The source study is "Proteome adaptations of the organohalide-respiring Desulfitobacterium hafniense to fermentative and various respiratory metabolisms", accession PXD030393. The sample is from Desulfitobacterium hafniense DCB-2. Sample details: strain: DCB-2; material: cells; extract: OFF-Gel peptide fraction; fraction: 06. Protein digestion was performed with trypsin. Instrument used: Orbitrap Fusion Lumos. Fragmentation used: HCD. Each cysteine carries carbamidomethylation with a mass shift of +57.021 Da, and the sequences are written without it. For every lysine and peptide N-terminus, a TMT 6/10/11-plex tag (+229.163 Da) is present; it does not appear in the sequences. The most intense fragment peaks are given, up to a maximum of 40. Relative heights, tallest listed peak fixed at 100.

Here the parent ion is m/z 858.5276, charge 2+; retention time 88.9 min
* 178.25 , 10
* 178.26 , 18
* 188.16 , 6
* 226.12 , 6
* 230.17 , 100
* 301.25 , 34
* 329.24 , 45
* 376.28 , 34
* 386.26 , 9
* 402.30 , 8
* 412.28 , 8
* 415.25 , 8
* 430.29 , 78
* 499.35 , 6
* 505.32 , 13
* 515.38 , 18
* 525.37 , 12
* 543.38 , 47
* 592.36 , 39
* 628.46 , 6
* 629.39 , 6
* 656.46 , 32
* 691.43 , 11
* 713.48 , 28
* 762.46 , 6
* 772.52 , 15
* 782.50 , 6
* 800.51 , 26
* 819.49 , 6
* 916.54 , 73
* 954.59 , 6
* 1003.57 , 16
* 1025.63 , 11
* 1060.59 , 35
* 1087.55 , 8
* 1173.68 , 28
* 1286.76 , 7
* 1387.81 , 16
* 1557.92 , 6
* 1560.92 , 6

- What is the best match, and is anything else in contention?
  VTILGSPGAVSEK, very high, 99%

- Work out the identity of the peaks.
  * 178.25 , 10 [?]
* 178.26 , 18 [?]
* 188.16 , 6 [?]
* 226.12 , 6 [int(PGA)]
* 230.17 , 100 [cleaved tag]
* 301.25 , 34 [a1]
* 329.24 , 45 [b1]
* 376.28 , 34 [y1]
* 386.26 , 9 [?]
* 402.30 , 8 [a2]
* 412.28 , 8 [b2-H2O]
* 415.25 , 8 [?]
* 430.29 , 78 [b2]
* 499.35 , 6 [?]
* 505.32 , 13 [y2]
* 515.38 , 18 [a3]
* 525.37 , 12 [b3-H2O]
* 543.38 , 47 [b3]
* 592.36 , 39 [y3]
* 628.46 , 6 [a4]
* 629.39 , 6 [?]
* 656.46 , 32 [b4]
* 691.43 , 11 [y4]
* 713.48 , 28 [b5]
* 762.46 , 6 [y5]
* 772.52 , 15 [a6]
* 782.50 , 6 [b6-H2O]
* 800.51 , 26 [b6]
* 819.49 , 6 [y6]
* 916.54 , 73 [y7]
* 954.59 , 6 [b8]
* 1003.57 , 16 [y8]
* 1025.63 , 11 [b9]
* 1060.59 , 35 [y9]
* 1087.55 , 8 [?]
* 1173.68 , 28 [y10]
* 1286.76 , 7 [y11]
* 1387.81 , 16 [y12]
* 1557.92 , 6 [?]
* 1560.92 , 6 [?]

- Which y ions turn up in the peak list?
  y1, y2, y3, y4, y5, y6, y7, y8, y9, y10, y11 and y12.

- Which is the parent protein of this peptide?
  Glycoside hydrolase family 18 (Dhaf_4489, B8FWJ2), residues 118 to 130.

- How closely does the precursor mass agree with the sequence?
  Calculated m/z 858.5190 implies an error of +10.0 ppm.

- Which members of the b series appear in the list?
  b1, b2, b3, b4, b5, b6, b8 and b9.